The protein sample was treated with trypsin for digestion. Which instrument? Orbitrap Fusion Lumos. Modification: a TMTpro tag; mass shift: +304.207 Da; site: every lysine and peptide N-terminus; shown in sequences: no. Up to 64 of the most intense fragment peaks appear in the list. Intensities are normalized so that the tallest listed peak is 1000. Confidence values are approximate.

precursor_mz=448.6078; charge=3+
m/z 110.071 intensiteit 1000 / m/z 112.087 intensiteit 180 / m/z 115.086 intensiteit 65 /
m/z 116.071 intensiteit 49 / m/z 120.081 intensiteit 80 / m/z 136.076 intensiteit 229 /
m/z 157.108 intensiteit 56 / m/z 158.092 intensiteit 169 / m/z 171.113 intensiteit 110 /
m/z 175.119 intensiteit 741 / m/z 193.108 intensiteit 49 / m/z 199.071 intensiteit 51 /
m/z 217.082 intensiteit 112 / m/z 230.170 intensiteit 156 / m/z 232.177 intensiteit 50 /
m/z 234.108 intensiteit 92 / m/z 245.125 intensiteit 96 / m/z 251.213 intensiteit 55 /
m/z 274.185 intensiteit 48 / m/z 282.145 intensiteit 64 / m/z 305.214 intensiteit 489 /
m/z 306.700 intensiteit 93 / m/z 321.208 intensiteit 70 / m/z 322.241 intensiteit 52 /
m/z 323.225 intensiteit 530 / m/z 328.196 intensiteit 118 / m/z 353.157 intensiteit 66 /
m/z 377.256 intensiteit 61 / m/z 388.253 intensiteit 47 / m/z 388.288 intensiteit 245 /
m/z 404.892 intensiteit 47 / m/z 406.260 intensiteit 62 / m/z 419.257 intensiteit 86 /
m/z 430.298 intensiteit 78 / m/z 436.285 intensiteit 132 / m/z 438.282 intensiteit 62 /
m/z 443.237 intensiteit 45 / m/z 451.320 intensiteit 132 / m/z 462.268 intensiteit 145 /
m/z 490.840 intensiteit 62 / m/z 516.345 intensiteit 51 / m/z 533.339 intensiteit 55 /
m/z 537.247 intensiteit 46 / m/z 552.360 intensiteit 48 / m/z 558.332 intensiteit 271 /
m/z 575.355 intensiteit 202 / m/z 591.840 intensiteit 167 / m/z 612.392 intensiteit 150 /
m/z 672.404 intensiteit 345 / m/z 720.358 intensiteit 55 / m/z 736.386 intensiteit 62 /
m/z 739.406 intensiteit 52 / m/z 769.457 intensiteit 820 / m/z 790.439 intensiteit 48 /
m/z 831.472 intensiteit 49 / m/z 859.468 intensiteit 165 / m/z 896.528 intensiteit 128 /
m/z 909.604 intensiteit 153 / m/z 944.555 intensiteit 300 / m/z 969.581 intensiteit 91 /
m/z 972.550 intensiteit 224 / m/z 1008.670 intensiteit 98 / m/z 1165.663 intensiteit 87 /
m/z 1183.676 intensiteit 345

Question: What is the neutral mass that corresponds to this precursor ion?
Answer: It is 1342.802 Da, since (m/z − 1.00728) × 3 gives that value.

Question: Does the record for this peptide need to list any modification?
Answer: No.

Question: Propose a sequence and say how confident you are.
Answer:
1. NRPPLSLSR	0.99

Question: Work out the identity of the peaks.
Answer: immonium R-NH3 (112.087), y1-H2O (157.108), y1-NH3 (158.092), y1 (175.119), y2-NH3 (245.125), tag ion (305.214), b3-NH3(2+) (328.196), b1 (419.257), y4 (462.268), b2-NH3 (558.332), b2 (575.355), b3 (672.404), b4 (769.457), b6 (969.581)

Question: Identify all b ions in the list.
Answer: b1, b2, b3, b4 and b6.

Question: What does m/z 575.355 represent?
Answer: mz=575.355; ion=b2; description=the first 2 residues (NR), charge 1+

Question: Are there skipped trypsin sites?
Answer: The peptide contains none.

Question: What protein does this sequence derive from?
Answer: Large ribosomal subunit protein eL18 (Rpl18, P35980), residues 57 to 65.